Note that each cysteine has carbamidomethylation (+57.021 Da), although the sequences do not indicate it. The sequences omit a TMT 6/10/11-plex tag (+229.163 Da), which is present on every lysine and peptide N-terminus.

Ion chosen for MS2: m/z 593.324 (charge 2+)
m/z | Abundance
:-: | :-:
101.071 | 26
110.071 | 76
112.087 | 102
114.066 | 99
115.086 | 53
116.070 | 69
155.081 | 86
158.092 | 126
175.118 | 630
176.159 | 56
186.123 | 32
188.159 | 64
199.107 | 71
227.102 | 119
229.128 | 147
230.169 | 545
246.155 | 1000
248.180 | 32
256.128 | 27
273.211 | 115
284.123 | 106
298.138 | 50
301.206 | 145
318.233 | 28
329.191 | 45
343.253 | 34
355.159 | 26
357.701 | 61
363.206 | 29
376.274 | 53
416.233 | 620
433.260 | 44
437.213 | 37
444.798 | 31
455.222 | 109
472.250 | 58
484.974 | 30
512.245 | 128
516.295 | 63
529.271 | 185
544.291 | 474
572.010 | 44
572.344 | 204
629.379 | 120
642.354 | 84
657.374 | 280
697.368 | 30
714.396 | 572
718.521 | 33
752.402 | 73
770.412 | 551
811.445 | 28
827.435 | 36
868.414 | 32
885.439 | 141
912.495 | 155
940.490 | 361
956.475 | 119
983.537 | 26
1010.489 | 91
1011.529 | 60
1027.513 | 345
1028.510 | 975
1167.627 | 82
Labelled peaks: imm. Q at 101.071; imm. R-NH3 at 112.087; GP internal at 155.081; y1-NH3 at 158.092; y1 at 175.118; PE-CO internal at 199.107; PE internal at 227.102; y2-NH3 at 229.128; cleaved tag at 230.169; y2 at 246.155; a1 at 273.211; GPE internal at 284.123; PEA internal at 298.138; b1 at 301.206; GPEA internal at 355.159; b2 at 416.233; y4-NH3 at 455.222; y4 at 472.250; y5-NH3 at 512.245; a3 at 516.295; y5 at 529.271; b3 at 544.291; a4 at 629.379; y6 at 642.354; b4 at 657.374; b5-NH3 at 697.368; b5 at 714.396; y7-H2O at 752.402; y7 at 770.412; b6 at 811.445; y8-NH3 at 868.414; y8 at 885.439; a7 at 912.495; b7 at 940.490; a8 at 983.537; b8 at 1011.529
Ranked matches:
1) ADQLGPEAR (prob. 0.99)
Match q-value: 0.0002 | Order not fixed by the main ion series: none

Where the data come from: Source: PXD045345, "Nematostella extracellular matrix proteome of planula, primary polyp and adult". The origin of the sample is Nematostella vectensis. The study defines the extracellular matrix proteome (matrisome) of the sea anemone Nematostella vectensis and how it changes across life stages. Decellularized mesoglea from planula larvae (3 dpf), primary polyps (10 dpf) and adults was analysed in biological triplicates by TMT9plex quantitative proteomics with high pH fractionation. Sample details: material: decellularized mesoglea (extracellular matrix). Peptides were generated by digestion with trypsin. Analysis was carried out on Q Exactive.